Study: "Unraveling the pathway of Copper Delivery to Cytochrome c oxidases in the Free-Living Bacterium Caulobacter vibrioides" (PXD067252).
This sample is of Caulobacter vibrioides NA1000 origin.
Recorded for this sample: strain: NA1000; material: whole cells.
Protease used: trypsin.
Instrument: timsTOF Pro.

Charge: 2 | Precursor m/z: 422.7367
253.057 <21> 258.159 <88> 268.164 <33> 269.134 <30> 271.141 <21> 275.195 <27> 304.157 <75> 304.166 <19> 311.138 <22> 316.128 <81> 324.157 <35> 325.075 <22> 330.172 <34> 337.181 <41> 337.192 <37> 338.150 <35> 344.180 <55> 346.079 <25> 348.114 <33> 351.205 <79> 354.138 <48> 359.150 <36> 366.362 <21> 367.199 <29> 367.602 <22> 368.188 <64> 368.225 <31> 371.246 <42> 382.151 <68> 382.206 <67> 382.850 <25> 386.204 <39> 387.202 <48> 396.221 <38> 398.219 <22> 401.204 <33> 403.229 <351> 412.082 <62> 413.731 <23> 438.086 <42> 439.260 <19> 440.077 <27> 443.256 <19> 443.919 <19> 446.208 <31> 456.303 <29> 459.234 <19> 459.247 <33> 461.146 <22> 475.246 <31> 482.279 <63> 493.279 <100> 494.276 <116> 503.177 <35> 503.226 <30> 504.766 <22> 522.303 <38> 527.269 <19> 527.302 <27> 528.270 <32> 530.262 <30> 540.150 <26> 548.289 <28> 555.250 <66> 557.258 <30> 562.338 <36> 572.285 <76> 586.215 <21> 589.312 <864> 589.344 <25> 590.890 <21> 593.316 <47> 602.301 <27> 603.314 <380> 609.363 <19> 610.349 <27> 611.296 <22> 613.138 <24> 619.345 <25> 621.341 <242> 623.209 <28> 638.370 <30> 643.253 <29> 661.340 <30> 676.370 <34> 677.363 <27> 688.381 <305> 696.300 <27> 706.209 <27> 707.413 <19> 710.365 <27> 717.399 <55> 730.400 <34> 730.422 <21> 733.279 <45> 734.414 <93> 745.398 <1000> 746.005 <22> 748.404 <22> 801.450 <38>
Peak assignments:
* 745.398 = y6
* 589.312 = y4
* 403.229 = y3
* 688.381 = y5
* 572.285 = y4-NH3
* 386.204 = y3-NH3
* 413.731 = precursor-H2O^2
* 304.166 = y2
Suggested sequence: VGVWVER 0.99
Formula: C39H61N11O10
Intensity explained: 41%
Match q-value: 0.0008
Source protein: Octanoyltransferase (lipB, Q9A6B8)
Residues: 132-138
Neutral mass: 843.459 Da